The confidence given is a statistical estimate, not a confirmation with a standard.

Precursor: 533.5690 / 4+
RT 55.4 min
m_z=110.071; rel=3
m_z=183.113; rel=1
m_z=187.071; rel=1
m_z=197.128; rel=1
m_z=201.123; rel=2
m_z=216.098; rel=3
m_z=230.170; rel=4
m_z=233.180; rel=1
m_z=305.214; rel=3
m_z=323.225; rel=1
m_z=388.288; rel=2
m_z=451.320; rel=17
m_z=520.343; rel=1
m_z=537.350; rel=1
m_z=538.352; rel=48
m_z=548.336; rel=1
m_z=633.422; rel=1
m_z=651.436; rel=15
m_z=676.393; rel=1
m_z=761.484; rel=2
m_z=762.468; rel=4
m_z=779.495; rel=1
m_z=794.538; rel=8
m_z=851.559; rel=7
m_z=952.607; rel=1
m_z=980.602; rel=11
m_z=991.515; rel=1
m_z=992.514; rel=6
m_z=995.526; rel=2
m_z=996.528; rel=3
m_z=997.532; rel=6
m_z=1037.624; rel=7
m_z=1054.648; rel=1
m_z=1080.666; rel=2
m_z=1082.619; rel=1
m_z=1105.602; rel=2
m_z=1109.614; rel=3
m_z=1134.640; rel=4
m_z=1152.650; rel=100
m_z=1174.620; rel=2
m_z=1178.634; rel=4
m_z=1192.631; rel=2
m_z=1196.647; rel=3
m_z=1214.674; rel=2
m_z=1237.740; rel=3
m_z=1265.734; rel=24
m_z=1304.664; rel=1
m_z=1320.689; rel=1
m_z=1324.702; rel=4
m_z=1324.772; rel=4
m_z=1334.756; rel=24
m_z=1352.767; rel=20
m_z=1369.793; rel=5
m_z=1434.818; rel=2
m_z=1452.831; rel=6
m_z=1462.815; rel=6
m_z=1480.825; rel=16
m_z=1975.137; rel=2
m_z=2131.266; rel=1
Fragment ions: 1152.650: b6 | 538.352: y2 | 1334.756: b8-H2O | 1265.734: b7 | 1352.767: b8 | 451.320: y1 | 1480.825: b9 | 651.436: y3 | 980.602: b4 | 794.538: b2 | 851.559: b3 | 1037.624: b5 | 1462.815: b9-H2O | 1452.831: a9 | 1324.772: a8 | 762.468: y4-NH3 | 1134.640: b6-H2O | 216.098: int. SQ | 305.214: tag ion | 1237.740: a7 | 761.484: y4-H2O | 201.123: int. LS | 1320.689: y10-NH3 | 779.495: y4 | 183.113: int. LS-H2O | 187.071: int. GE | 633.422: y3-H2O | 520.343: y2-H2O | 952.607: a4 | 2131.266: prec | 676.393: int. K[+304.2071]GEG
Interpretation: [+304.2071]-GK[+304.2071]GEGDLSQLSK[+304.2071] [99%]
Modified residues: a TMTpro tag on the N-terminus, a TMTpro tag on K2 and a TMTpro tag on K12 | Calculated monoisotopic mass: 2130.2466 Da | Explained intensity: 84% | Source protein: Spliceosome-associated protein CWC15 homolog (Cwc15, Q5BJP2) | Observed mass: 2130.247 Da | Stretches of unproven order: G1-K2

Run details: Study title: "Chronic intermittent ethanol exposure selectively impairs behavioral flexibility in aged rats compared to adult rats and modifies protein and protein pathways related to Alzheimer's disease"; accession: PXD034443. The sample is from Rattus norvegicus. The digest was prepared with trypsin. The instrument was Q Exactive HF.